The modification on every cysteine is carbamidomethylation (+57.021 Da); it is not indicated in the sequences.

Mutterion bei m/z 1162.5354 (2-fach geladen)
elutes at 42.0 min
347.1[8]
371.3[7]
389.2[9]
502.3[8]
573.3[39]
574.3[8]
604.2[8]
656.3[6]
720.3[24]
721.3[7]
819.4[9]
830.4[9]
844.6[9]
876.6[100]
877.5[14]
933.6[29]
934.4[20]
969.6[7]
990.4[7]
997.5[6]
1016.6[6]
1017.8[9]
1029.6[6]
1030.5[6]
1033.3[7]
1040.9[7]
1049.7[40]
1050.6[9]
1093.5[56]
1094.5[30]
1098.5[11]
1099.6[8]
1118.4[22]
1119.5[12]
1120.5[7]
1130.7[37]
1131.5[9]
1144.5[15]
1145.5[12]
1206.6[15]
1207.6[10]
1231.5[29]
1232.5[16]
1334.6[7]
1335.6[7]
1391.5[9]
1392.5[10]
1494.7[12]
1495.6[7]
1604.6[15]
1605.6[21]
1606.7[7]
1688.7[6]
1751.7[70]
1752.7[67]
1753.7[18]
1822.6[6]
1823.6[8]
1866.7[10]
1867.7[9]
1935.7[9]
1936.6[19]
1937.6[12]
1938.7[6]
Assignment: ILCADPCCQICNVM(+15.99)ALEIK (prob. 99%)
Mods: oxidation on M14
Calculated monoisotopic mass: 2323.0503 Da
Matched intensity: 67%
Backbone bonds with an ion: 14 of 18
Observed mass: 2323.056 Da
Stretches of unproven order: P6-C7, E17-K19
Interpreted peaks: 371.3 -> y3-H2O, 389.2 -> y3, 502.3 -> y4, 573.3 -> y5, 574.3 -> y5 iso1, 604.2 -> y10²⁺, 720.3 -> y6, 721.3 -> y6 iso1, 819.4 -> y7, 830.4 -> b7, 876.6 -> y14²⁺, 933.6 -> y8, 934.4 -> y8 iso1, 969.6 -> y16²⁺, 990.4 -> b8, 1049.7 -> y17²⁺, 1093.5 -> y9, 1094.5 -> y9 iso1, 1118.4 -> b9, 1119.5 -> b9 iso1, 1206.6 -> y10, 1207.6 -> y10 iso1, 1231.5 -> b10, 1232.5 -> b10 iso1, 1334.6 -> y11, 1335.6 -> y11 iso1, 1391.5 -> b11, 1392.5 -> b11 iso1, 1494.7 -> y12, 1495.6 -> y12 iso1, 1604.6 -> b13, 1751.7 -> y14 or b14, 1822.6 -> b15, 1823.6 -> b15 iso1, 1866.7 -> y15, 1867.7 -> y15 iso1, 1935.7 -> b16

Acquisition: Conditions of this sample: run type: standard; material: synthetic tryptic peptide pool. Spectra were acquired by CID fragmentation; the instrument was Orbitrap Fusion ETD. Fragment masses are of low resolution, good to about 0.5 m/z. Source: synthetic peptides.